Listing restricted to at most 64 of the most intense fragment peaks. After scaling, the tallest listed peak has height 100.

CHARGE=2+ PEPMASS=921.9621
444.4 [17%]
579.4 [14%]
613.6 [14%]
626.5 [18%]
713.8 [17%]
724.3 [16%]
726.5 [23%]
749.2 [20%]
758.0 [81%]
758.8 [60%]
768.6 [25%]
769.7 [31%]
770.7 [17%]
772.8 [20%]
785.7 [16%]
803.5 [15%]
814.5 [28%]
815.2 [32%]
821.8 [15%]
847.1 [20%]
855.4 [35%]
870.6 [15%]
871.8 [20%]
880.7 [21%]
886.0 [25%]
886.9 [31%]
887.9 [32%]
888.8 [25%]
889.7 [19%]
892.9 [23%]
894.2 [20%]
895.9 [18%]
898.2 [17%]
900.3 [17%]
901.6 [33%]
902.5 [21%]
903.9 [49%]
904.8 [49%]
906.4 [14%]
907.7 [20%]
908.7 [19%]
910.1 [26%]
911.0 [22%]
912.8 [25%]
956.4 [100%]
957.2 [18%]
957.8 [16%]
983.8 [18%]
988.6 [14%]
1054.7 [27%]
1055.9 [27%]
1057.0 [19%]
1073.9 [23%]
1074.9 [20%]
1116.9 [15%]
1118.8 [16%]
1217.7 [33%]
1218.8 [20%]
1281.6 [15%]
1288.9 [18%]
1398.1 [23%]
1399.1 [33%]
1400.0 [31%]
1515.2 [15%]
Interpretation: NQLAQAYAQEFFGTVR - 0.90
Calculated mass: 1841.9060 Da; Explained intensity: 14%; Protein match: Mitochondrial import inner membrane translocase subunit (SELMODRAFT_228905, D8SI96); Precursor neutral mass: 1841.910 Da; Residues whose order the peaks leave open: N1-Q5, F12-R16
Fragment ions:
444.4 [17%] = none
579.4 [14%] = y5
613.6 [14%] = none
626.5 [18%] = b6
713.8 [17%] = none
724.3 [16%] = none
726.5 [23%] = y6
749.2 [20%] = none
758.0 [81%] = none
758.8 [60%] = none
768.6 [25%] = none
769.7 [31%] = none
770.7 [17%] = none
772.8 [20%] = none
785.7 [16%] = none
803.5 [15%] = none
814.5 [28%] = none
815.2 [32%] = none
821.8 [15%] = none
847.1 [20%] = none
855.4 [35%] = y7
870.6 [15%] = none
871.8 [20%] = none
880.7 [21%] = none
886.0 [25%] = none
886.9 [31%] = none
887.9 [32%] = none
888.8 [25%] = none
889.7 [19%] = none
892.9 [23%] = none
894.2 [20%] = none
895.9 [18%] = none
898.2 [17%] = none
900.3 [17%] = none
901.6 [33%] = none
902.5 [21%] = none
903.9 [49%] = none
904.8 [49%] = none
906.4 [14%] = none
907.7 [20%] = none
908.7 [19%] = none
910.1 [26%] = none
911.0 [22%] = none
912.8 [25%] = none
956.4 [100%] = none
957.2 [18%] = none
957.8 [16%] = none
983.8 [18%] = y8
988.6 [14%] = b9
1054.7 [27%] = y9
1055.9 [27%] = none
1057.0 [19%] = none
1073.9 [23%] = none
1074.9 [20%] = none
1116.9 [15%] = none
1118.8 [16%] = none
1217.7 [33%] = y10
1218.8 [20%] = y10 M+1
1281.6 [15%] = none
1288.9 [18%] = y11
1398.1 [23%] = none
1399.1 [33%] = none
1400.0 [31%] = none
1515.2 [15%] = none

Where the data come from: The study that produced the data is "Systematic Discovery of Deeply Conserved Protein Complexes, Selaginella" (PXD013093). The sample was prepared from Selaginella moellendorffii. Experimental condition: run type: fraction series; material: green tissue; extract: native protein extract, size exclusion chromatography; fraction: SEC fraction 04. Proteolysis: trypsin. Instrument = Orbitrap Fusion Lumos. Fragment masses are of low resolution, good to about 0.5 m/z.